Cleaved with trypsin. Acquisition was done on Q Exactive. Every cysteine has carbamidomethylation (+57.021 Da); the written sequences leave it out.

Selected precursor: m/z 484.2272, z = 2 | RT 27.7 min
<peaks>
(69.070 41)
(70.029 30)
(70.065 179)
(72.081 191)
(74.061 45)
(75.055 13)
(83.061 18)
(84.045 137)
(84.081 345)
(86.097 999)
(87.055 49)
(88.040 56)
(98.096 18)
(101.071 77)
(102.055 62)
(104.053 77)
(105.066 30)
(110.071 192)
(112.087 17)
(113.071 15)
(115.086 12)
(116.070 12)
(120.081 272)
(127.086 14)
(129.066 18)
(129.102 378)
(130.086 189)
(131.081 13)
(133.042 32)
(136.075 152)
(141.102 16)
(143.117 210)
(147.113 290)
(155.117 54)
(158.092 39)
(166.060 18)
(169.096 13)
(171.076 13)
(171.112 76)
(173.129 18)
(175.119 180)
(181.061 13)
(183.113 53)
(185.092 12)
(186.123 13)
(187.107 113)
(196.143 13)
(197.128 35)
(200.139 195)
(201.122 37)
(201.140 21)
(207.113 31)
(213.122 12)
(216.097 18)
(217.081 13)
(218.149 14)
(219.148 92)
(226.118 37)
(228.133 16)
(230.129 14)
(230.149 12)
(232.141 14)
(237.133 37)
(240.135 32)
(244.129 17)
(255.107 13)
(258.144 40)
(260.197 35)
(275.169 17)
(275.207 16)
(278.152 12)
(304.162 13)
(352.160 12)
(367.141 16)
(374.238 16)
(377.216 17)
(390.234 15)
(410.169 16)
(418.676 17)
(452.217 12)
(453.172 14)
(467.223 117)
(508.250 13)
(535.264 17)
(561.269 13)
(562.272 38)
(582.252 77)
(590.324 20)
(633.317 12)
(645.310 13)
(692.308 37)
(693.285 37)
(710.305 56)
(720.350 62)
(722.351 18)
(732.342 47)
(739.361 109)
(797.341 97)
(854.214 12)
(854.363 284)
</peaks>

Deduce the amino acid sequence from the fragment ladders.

A neutral mass of 966.440 Da follows from the precursor at m/z 484.2272 with charge 2+.

The y ladder begins at 19.018 (water plus a proton) and is read from the C-terminus:
y1 175.119: +156.101 = R
y2 304.162: +129.043 = E
y3 467.223: +163.061 = Y
y4 582.252: +115.029 = D
y5 710.305: +128.053 = Q
y6 797.341: +87.036 = S
y7 854.363: +57.022 = G
What remains between the final y ion and the whole peptide (MH+)? 113.08 = L/I

b series (read from the N-terminus; start 1.007, a proton):
b2 171.112: +170.105 = possibly A + V, or G + L/I
b3 258.144: +87.032 = S

The peptide that matches is IGSQDYER, with a calculated mass of 966.441 Da. Caveat: nothing in these steps tells L from I.

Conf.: 0.99
Identified fragments: y1 +R at 175.119, y2 +E at 304.162, y3 +Y at 467.223, y4 +D at 582.252, y5 +Q at 710.305, y6 +S at 797.341, y7 +G at 854.363, b2 +IG at 171.112, b3 +S at 258.144, y1-NH3 at 158.092, y5-NH3 at 693.285, y7-H2O++ at 418.676, b3-H2O at 240.135, a2 at 143.117, a3 at 230.149, immonium E-H2O at 84.045, immonium L/I at 86.097, immonium D at 88.040, immonium Q at 101.071, immonium E at 102.055, immonium R-NH3 at 112.087, immonium Y at 136.075